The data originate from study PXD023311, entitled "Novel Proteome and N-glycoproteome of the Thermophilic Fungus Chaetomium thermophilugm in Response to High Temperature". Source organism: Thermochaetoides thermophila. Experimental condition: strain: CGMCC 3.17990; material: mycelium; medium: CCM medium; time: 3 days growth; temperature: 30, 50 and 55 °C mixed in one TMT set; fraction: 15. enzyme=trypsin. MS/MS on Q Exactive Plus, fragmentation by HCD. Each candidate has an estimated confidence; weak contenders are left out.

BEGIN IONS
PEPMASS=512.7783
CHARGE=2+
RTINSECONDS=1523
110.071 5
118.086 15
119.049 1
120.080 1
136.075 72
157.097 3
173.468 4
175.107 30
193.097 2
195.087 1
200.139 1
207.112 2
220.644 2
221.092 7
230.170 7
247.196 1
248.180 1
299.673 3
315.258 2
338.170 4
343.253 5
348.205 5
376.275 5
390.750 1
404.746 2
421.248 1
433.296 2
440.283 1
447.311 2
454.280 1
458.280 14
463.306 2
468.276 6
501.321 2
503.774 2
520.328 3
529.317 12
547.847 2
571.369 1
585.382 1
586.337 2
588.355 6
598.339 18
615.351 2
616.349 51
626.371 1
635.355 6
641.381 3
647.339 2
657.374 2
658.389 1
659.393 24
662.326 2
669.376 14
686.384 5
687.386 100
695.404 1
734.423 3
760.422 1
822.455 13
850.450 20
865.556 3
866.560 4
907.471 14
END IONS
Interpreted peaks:
- y1 +V, 118.086
- y2 +G, 175.107
- y3 +Y, 338.170
- b1 +[+229.1629]-L, 343.253
- b2 +D, 458.280
- b3 +A, 529.317
- b4 +S, 616.349
- b5 +A, 687.386
- b6 +Y, 850.450
- b7 +G, 907.471
- y2-H2O, 157.097
- b4-H2O, 598.339
- b5-H2O, 669.376
- a1, 315.258
- a3, 501.321
- a4, 588.355
- a5, 659.393
- a6, 822.455
- precursor-H2O²⁺, 503.774
- YG-CO internal, 193.097
- YG internal, 221.092
- Y immonium, 136.075
- tag ion, 230.170
Ranked matches:
  [+229.1629]-LDASAYGV (very strong, 99%)
Modified residues: a TMT 6/10/11-plex tag on the N-terminus; Chemical formula: C43[13C]4H74N9[15N]O15; Mass error: -1.9 ppm; Share of listed intensity explained: 82%; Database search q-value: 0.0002; Species: Chaetomium thermophilum; Neutral mass: 1023.542 Da; Residues whose order the peaks leave open: none